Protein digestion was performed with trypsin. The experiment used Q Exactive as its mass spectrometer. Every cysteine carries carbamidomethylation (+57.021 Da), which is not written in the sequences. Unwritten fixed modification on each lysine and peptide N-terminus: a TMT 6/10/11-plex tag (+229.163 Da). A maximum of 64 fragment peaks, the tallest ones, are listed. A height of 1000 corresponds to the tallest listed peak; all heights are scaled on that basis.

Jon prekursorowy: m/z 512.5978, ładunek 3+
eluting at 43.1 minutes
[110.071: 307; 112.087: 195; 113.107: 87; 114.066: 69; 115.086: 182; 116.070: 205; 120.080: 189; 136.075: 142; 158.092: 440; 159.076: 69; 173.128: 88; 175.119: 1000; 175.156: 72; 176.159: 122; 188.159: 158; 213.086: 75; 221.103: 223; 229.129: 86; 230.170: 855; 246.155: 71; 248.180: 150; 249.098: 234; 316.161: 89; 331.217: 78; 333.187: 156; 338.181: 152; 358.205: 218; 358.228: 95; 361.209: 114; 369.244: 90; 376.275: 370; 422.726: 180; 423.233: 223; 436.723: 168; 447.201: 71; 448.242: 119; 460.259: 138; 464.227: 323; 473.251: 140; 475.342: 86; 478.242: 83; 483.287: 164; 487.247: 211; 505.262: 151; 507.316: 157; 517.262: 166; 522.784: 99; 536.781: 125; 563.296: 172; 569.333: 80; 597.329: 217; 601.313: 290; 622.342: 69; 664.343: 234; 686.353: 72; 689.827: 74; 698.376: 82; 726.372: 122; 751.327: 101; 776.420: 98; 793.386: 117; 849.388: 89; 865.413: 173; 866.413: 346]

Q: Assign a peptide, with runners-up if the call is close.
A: RNNEETVMSAR
Est. probability: 0.99

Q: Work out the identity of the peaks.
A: y(1) (175.119), y(2) (246.155), y(3) (333.187), y(4) (464.227), y(5) (563.296), y(6) (664.343), y(7) (793.386), b(5)^2 (436.723), b(6)^2 (487.247), b(7)^2 (536.781), y(1)-17 (158.092), y(2)-17 (229.129), y(3)-17 (316.161), y(4)-17 (447.201), b(2)-17 (483.287), b(3)-17 (597.329), b(4)-17 (726.372), b(6)-18^2 (478.242), R-17 immonium (112.087), tag ion (230.170)